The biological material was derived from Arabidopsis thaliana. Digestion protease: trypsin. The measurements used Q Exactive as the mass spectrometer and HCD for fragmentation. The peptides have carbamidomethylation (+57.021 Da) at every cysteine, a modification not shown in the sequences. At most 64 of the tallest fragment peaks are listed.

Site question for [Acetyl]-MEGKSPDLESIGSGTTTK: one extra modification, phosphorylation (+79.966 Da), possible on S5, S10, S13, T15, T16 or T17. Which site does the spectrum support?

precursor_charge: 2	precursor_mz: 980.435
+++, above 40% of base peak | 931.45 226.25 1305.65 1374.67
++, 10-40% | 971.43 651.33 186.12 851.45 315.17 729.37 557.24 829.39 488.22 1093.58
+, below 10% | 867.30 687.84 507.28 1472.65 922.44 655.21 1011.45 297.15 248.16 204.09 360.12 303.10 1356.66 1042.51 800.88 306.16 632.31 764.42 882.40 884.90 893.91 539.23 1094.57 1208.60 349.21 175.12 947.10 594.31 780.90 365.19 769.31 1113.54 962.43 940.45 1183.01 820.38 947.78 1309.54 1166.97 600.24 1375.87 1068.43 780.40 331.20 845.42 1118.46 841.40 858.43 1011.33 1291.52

y9 at 851.45, b7 at 867.30 and y13 at 1305.65 will fit S5 but will not fit S10. Ion evidence (y7 at 651.33, y9 at 851.45 and y13 at 1305.65) fits S5, not S13. A modification at S5 accounts for y7 at 651.33, y9 at 851.45 and y13 at 1305.65, whereas one at T15 does not. The modification resides on S5; written in full, [Acetyl]-MEGKS[Phospho]PDLESIGSGTTTK.

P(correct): 99%
Peak identities: 248.16 -> y2 +TK, 349.21 -> y3 +T, 507.28 -> y5 +GT, 594.31 -> y6 +S, 651.33 -> y7 +G, 764.42 -> y8 +I, 851.45 -> y9 +S, 1208.60 -> y12 +DLE, 1305.65 -> y13 +P, 1472.65 -> y14 +S[Phospho], 800.88 -> y15++ +K, 829.39 -> y16++ +G, 893.91 -> y17++ +E, 303.10 -> b2 +[Acetyl]-ME, 360.12 -> b3 +G, 488.22 -> b4 +K, 655.21 -> b5 +S[Phospho], 867.30 -> b7 +PD, 1309.54 -> b11, 331.20 -> y3-H2O, 1374.67 -> y14-H3PO4, 687.84 -> y14-H3PO4++, 780.40 -> y16-H3PO4++, 820.38 -> y16-H2O++, 884.90 -> y17-H2O++, 557.24 -> b5-H3PO4, 882.40 -> b8-H3PO4, 1011.45 -> b9-H3PO4, 1291.52 -> b11-H2O, 931.45 -> parent-H3PO4++, 971.43 -> parent-H2O++, 186.12 -> int GK, 297.15 -> int EGK-H2O, 315.17 -> int EGK, 780.90 -> y16-H3PO4++ isotope